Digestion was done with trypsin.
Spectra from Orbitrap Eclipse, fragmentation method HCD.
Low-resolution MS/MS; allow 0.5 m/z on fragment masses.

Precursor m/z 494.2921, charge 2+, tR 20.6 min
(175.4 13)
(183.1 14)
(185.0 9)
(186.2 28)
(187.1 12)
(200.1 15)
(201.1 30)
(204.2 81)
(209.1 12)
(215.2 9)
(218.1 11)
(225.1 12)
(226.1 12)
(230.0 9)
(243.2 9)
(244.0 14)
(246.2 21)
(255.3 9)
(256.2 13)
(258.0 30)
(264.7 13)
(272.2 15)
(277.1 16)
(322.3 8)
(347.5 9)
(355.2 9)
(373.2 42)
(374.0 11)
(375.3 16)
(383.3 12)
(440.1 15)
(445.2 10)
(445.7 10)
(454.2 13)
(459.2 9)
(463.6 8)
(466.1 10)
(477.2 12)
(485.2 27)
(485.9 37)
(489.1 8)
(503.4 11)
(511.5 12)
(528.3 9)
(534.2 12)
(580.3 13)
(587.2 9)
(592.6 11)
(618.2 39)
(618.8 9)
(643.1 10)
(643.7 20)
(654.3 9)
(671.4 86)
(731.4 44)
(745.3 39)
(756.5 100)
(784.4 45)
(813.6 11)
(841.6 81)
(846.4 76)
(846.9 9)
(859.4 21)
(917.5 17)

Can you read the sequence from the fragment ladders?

For precursor m/z 494.2921 and charge 2+: neutral mass 986.570 Da.

y series | from C-terminus | start H2O + H+ (19.018):
y2 204.2: +185.2 = perhaps A + N, or G + K/Q (order unknown)
y4 477.2: +273.0 = perhaps C(+57.02) + L/I, or S + W (order unknown)
y5 534.2: +57.0 = G
From the last y ion up to MH+: 453.4 = an unassigned stretch

The b ions, taken from the N-terminus, build up from a proton (1.007):
b? 383.3: +382.3 = an unassigned stretch
b? 454.2: +70.9 = A
b? 511.5: +57.3 = G
b? 671.4: +159.9 = C(+57.02)
b? 784.4: +113.0 = L/I
b? 841.6: +57.2 = G
(MH+ - H2O) less the final b ion: 128.0 = K/Q

Reading, N- to C-terminus: [382.3 Da]AGC[Carbamidomethyl]LG(K/Q) (unresolved stretches are given as masses). L = Leu or Ile.

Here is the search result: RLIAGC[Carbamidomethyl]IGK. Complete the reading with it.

RLI accounts for the 382.3 gap (calc. 382.269).
Peptide mass: 986.570 Da (calculated).

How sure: high, 99%
Ion assignments:
- 186.2: y2-H2O+
- 204.2: y2+
- 355.2: a3+
- 383.3: b3+
- 454.2: b4+
- 477.2: y4+
- 485.2: precursor-H2O++
- 511.5: b5+
- 534.2: y5+
- 671.4: b6+
- 784.4: b7+
- 841.6: b8+